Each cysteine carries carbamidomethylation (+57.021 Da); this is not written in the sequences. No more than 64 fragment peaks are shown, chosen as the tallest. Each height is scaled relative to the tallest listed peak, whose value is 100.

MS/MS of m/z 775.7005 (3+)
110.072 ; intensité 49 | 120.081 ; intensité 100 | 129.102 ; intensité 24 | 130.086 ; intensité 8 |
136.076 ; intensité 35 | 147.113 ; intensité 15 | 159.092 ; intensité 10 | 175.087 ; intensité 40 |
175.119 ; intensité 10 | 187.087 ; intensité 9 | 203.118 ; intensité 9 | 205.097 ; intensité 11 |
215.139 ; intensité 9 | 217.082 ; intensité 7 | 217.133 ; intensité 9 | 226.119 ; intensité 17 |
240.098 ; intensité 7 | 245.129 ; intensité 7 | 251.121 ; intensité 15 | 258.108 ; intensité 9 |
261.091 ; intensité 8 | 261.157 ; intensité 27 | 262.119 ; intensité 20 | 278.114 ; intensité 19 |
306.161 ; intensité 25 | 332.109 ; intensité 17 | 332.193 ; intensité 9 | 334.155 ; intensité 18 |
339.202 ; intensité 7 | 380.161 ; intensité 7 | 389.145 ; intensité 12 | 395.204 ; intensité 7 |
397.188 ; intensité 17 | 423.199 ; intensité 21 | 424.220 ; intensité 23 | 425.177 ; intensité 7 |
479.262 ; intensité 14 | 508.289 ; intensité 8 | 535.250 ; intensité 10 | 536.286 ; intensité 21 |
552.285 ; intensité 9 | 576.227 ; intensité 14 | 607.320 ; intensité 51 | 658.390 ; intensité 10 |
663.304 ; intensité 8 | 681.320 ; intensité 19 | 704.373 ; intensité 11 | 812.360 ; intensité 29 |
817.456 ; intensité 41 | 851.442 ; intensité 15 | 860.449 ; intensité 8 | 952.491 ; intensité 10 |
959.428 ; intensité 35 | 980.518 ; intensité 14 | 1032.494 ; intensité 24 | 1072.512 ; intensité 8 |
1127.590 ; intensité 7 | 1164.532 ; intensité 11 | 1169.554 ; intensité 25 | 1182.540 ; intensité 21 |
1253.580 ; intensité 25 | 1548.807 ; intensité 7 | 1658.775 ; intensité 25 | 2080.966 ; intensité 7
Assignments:
147.113  y(1) +K
261.157  y(2) +N
424.220  y(3) +Y
681.320  y(5) +EQ
812.360  y(6) +M
959.428  y(7) +F
1072.512  y(8) +L
423.199  b(4)
536.286  b(5) +I
607.320  b(6) +A
704.373  b(7) +P
851.442  b(8) +F
952.491  b(9) +T
1182.540  b(11) +DD
1253.580  b(12) +A
129.102  y(1)-H2O
130.086  y(1)-NH3
535.250  y(4)-NH3
663.304  y(5)-H2O
1164.532  b(11)-H2O
395.204  a(4)
508.289  a(5)
217.082  int TD
217.133  int PF-CO
240.098  int EQ-H2O
245.129  int PF
258.108  int EQ
261.091  int ME
278.114  int YN
332.109  int TDD
479.262  int DLHI
576.227  int PFTDD
110.072  Imm-H
120.081  Imm-F
136.076  Imm-Y
Candidate sequences:
#1 GDLHIAPFTDDALFMEQYNK	99%
Modified residues: none
Error: +0.6 ppm
Share of listed intensity explained: 62%
Cleavages seen: 14 of 19
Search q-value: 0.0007
Order taken from the database: G1-H4, E16-Q17

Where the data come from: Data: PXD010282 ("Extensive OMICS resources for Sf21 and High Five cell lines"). The study covers Spodoptera frugiperda and Trichoplusia ni. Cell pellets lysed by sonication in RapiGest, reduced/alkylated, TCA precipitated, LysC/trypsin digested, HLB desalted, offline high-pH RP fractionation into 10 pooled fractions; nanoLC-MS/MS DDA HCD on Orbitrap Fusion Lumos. The proteins underwent trypsin digestion. Note that fragments of known charge are reported as if singly charged.